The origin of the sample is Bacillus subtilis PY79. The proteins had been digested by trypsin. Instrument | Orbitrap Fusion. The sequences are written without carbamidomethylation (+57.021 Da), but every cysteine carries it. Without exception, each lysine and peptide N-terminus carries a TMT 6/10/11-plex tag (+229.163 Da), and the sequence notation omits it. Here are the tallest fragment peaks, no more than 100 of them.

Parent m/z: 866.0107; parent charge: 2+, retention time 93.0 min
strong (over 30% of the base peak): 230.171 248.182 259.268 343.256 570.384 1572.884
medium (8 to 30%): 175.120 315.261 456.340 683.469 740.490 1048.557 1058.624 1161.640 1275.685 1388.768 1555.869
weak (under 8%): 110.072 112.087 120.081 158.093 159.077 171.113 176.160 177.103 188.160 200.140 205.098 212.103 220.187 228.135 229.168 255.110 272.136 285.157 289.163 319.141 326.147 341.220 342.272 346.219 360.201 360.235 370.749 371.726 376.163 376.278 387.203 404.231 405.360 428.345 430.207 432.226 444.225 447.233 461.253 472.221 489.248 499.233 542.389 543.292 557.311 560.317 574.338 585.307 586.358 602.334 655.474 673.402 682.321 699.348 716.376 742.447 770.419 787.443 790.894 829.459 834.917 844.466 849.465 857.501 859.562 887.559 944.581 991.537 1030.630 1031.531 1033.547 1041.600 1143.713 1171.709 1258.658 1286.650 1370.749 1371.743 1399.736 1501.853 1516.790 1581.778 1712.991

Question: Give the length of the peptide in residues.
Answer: Number of residues: 14.

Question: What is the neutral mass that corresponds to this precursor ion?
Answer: By the relation M = (m/z − 1.00728) × 2, M is 1730.007 Da.

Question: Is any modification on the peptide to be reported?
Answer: No, none.

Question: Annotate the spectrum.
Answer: 112.09 is immonium R-NH3; 120.08 is immonium F; 158.09 is y_1-NH3; 159.08 is int SA; 171.11 is int IG; 175.12 is y_1; 177.10 is int GF-CO; 200.14 is int IN-CO; 205.10 is int GF; 228.14 is int IN; 230.17 is whole tag; 272.14 is y_2-NH3; 285.16 is int NIG; 289.16 is y_2; 315.26 is a_1; 319.14 is int FGN; 341.22 is int INI; 343.26 is b_1; 360.20 is y_3; 376.16 is int GFGN; 428.35 is a_2; 430.21 is y_4-NH3; 432.23 is int NIGF; 447.23 is y_4; 456.34 is b_2; 542.39 is a_3; 543.29 is y_5-NH3; 560.32 is y_5; 570.38 is b_3; 655.47 is a_4; 673.40 is y_6; 683.47 is b_4; 740.49 is b_5; 770.42 is y_7-NH3; 787.44 is y_7; 844.47 is y_8; 857.50 is parent-NH3(2+); 859.56 is a_6; 887.56 is b_6; 944.58 is b_7; 991.54 is y_9; 1030.63 is a_8; 1031.53 is y_10-NH3; 1041.60 is b_8-NH3; 1048.56 is y_10; 1058.62 is b_8; 1143.71 is a_9; 1161.64 is y_11; 1171.71 is b_9; 1258.66 is y_12-NH3; 1275.69 is y_12; 1370.75 is y_13-H2O; 1371.74 is y_13-NH3; 1388.77 is y_13

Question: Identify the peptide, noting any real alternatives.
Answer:
1) LINIGFGNIISANR: firm

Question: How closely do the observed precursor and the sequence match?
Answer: Theoretical m/z 866.0094; mass error +1.5 ppm.